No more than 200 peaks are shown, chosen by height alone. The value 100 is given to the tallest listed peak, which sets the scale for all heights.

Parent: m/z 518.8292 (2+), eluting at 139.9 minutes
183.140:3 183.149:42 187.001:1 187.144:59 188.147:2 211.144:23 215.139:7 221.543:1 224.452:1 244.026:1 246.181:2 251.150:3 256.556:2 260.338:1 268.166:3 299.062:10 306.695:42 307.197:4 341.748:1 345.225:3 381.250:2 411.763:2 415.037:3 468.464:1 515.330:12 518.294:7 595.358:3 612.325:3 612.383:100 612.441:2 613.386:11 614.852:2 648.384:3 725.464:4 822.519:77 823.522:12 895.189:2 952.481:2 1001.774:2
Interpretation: TIPLPGILGR
How sure: almost certain
Other candidates: none
Mods: none; Calculated mass: 1035.6441 Da; Explained intensity: 88%; Cleavages seen: 5 of 9; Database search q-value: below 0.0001; From protein: Glutamate synthase, small subunit, putative (CT0282, Q8KFP0); Position in protein: 65-74; Precursor neutral mass: 1035.644 Da
Annotated peaks:
183.15 internal IP-CO
187.14 a2
188.15 a2 isotope
211.14 internal IP
215.14 b2
268.17 internal LPG
306.70 y6++
307.20 y6++ isotope
345.23 y3
381.25 internal LPGI
411.76 y8++
515.33 y5
595.36 y6-NH3
612.38 y6
613.39 y6 isotope
725.46 y7
822.52 y8
823.52 y8 isotope

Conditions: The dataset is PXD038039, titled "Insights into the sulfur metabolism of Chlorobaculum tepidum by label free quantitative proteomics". The sample was sourced from Chlorobaculum tepidum TLS. Recorded for this sample: material: whole cell lysate; time: 20 hours post incubation. Protein digestion was performed with trypsin. Precursor fragmentation: HCD.